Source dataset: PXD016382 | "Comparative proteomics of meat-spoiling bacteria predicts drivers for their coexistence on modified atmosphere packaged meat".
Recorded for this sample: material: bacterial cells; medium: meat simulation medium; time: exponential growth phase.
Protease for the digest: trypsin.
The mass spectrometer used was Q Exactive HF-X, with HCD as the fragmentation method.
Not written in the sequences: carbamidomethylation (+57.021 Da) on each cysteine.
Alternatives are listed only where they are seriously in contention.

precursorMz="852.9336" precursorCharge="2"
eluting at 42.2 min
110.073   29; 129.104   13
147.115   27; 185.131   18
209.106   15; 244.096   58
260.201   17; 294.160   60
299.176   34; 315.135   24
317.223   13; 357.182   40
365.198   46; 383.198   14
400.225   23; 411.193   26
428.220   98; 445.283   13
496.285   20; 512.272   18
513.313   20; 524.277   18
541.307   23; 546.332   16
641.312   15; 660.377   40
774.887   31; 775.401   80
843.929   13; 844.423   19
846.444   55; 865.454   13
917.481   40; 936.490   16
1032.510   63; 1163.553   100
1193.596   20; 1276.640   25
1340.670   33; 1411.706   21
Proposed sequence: VGHAFEQATNFNELK
Match probability: 0.99
Modifications: none
Monoisotopic mass: 1703.8267 Da
Bond coverage: 9 of 14
Protein match: Glutamyl-tRNA(Gln) amidotransferase subunit A (gatA, A0A1D2L951)
Species: Brochothrix thermosphacta
Precursor neutral mass: 1703.853 Da
Order not shown by the fragments: V1-G2, T9-E13
Annotation: 110.073 imm H, 129.104 a2, 147.115 y1, 260.201 y2, 294.160 b3, 357.182 int NEL, 365.198 b4, 512.272 b5, 641.312 b6, 774.887 y13 2+, 843.929 p-H2O 2+, 844.423 p-NH3 2+, 865.454 y7, 936.490 y8, 1193.596 y10, 1340.670 y11, 1411.706 y12